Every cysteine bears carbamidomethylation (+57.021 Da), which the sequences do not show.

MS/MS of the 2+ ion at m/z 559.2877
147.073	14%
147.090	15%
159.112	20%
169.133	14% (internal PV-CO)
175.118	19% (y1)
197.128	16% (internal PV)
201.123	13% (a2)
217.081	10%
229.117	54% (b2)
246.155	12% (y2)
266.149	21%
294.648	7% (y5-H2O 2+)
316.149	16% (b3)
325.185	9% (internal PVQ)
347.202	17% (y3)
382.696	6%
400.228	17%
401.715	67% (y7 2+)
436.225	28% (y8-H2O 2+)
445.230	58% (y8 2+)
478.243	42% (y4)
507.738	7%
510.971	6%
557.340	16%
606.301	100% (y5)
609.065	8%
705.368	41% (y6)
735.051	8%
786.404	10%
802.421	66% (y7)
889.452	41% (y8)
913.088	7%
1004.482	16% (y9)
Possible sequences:
- LDSPVQMTAR: 99%
Mods: none | Molecular formula: C46H80N14O16S | Matched intensity: 80% | Bonds covered: 9 of 9 | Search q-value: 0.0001 | Residues whose order the peaks leave open: none

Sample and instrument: The sample comes from Mycolicibacterium smegmatis. Sample conditions: material: cells; genotype: ApeB-FLAG; treatment: anhydrotetracycline induction; dose: 10 ng/mL anhydrotetracycline; time: stationary phase (24 h); medium: Middlebrook 7H9 with 0.2% glycerol and 0.05% Tween 80; extract: anti-FLAG immunoprecipitation eluate. Proteins were proteolysed with trypsin. The mass spectrometer used was Orbitrap Fusion Lumos, with HCD as the fragmentation method.